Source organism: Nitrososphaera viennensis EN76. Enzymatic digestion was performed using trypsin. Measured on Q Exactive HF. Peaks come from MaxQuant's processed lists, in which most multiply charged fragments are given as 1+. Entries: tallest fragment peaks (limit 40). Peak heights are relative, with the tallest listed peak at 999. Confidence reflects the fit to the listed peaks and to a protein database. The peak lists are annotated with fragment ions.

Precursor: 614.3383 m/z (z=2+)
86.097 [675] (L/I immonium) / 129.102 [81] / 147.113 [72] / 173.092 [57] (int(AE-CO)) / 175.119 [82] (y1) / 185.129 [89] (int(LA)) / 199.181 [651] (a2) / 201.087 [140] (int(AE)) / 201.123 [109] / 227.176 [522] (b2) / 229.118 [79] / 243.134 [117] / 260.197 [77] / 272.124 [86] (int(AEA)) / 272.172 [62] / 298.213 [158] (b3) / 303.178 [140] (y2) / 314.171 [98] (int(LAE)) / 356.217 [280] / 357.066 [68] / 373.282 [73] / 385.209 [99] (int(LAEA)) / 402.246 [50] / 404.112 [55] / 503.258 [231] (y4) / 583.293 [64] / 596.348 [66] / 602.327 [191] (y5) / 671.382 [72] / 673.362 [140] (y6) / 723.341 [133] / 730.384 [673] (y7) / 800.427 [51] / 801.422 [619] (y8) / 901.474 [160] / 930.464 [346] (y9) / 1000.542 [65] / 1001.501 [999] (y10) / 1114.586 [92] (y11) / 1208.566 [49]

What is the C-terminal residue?
Arginine [R].

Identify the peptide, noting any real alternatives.
ILAEAGAVAEQR 99%

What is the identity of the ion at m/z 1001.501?
m/z: 1001.501 | Ion: y10 | Description: the last 10 residues (AEAGAVAEQR), charge 1+

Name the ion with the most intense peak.
At m/z 1001.501 the ion is y10, which denotes the last 10 residues (AEAGAVAEQR), charge 1+.